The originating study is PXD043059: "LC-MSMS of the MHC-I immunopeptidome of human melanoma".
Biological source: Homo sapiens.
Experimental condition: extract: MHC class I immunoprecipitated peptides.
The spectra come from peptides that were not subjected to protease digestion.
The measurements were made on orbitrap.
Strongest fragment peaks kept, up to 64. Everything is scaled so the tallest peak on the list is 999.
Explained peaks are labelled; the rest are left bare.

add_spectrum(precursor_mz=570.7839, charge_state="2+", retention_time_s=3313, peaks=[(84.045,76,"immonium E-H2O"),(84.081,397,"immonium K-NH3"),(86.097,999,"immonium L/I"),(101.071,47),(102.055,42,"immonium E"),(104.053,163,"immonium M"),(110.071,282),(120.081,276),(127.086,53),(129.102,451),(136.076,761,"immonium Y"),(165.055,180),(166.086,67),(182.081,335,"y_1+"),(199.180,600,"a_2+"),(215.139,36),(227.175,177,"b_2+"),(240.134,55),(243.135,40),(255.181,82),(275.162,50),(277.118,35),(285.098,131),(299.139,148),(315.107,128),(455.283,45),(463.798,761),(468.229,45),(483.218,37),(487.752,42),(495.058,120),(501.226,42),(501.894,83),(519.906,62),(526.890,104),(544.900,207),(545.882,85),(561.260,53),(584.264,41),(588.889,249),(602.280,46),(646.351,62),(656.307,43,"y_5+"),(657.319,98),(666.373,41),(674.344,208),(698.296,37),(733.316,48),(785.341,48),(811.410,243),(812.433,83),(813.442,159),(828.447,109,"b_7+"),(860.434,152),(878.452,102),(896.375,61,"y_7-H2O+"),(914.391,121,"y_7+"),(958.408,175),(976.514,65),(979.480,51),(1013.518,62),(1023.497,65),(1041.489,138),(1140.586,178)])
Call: LLEEKNTMY
Confidence in the match: secure
Mods: none | Theoretical neutral mass: 1139.5533 Da | Precursor mass error: -0.0 ppm | Matched intensity: 39% | Protein: Protein Hook homolog 3 (HOOK3, Q86VS8) | Neutral mass: 1139.553 Da | Residues the ladder does not order: K5-T7